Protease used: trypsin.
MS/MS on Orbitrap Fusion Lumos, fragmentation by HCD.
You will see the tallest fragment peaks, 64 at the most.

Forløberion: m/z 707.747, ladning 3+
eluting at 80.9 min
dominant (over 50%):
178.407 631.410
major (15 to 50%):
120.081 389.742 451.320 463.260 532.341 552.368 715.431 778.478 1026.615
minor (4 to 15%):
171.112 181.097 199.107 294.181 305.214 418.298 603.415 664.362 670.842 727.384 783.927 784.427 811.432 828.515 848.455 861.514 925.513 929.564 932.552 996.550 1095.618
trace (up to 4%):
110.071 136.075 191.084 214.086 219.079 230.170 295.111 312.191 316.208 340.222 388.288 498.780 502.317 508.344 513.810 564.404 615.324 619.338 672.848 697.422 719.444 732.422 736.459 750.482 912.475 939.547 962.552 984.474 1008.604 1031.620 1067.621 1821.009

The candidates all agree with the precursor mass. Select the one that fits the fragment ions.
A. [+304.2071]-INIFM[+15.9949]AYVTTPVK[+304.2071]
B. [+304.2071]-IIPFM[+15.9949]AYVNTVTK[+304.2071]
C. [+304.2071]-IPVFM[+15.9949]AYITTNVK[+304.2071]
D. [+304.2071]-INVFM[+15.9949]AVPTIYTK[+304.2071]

Answer: D

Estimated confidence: 99%
What each peak is:
- b3, 631.410
- immonium F, 120.081
- y6, 1026.615
- b4, 778.478
- y3, 715.431
- y1, 451.320
- y2, 552.368
- b2, 532.341
- b6, 996.550
- b7, 1095.618
- b5, 925.513
- b1, 418.298
- int(PT-H2O), 181.097
- int(PT), 199.107
- y4, 828.515
- int(PTI-H2O), 294.181
- b6-CH4SO, 932.552
- int(AV), 171.112
- whole tag, 305.214
- a3, 603.415
- b5-CH4SO, 861.514
- y5, 929.564
- y6-H2O, 1008.604
- immonium Y, 136.075
- int(M[+15.9949]A-CO), 191.084
- int(FM[+15.9949]), 295.111
- int(PTI), 312.191
- b7-CH4SO, 1031.620
- y6²⁺, 513.810
- int(M[+15.9949]A), 219.079
- y3-H2O, 697.422
- a7, 1067.621
- a4, 750.482